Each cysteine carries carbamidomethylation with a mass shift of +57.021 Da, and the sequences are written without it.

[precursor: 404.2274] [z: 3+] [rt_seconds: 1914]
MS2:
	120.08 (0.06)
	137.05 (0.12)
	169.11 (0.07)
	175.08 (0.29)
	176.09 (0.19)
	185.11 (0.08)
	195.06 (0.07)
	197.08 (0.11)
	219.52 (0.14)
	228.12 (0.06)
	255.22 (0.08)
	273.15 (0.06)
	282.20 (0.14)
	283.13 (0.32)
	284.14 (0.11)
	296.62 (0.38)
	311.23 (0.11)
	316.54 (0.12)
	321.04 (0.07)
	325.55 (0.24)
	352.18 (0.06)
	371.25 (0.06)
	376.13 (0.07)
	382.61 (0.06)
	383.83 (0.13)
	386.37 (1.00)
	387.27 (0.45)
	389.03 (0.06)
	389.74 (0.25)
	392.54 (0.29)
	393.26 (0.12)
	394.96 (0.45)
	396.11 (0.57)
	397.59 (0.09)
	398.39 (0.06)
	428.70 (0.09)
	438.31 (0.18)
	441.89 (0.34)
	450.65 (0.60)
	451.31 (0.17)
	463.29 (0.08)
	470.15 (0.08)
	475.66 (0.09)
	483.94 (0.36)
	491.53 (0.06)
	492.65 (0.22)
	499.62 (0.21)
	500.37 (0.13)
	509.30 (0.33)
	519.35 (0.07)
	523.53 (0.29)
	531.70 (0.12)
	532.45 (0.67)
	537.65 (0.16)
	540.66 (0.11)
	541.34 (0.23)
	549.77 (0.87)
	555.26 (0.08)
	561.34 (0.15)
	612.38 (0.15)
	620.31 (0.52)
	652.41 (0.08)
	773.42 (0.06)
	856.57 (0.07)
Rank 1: FYK[Label:13C(6)15N(2)]NPDFK[Label:13C(6)15N(2)]K[Label:13C(6)15N(2)]
Posterior probability: 0.95
Modifications: a heavy SILAC label on K3, a heavy SILAC label on K8 and a heavy SILAC label on K9
Cleavages seen: 5 of 8
Order not shown by the fragments: P5-D6, F7-K9
Fragment matches: 438.31: y3+; 325.55: y5++; 382.61: y6++; 450.65: y7++; 532.45: y8++; 311.23: b2+; 561.34: b4+; 773.42: b6+; 283.13: a2+

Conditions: Taxonomy: Staphylococcus aureus subsp. aureus str. Newman. Proteins were subjected to digestion with trypsin. Acquired with CID fragmentation. Low-resolution MS/MS; allow 0.5 m/z on fragment masses.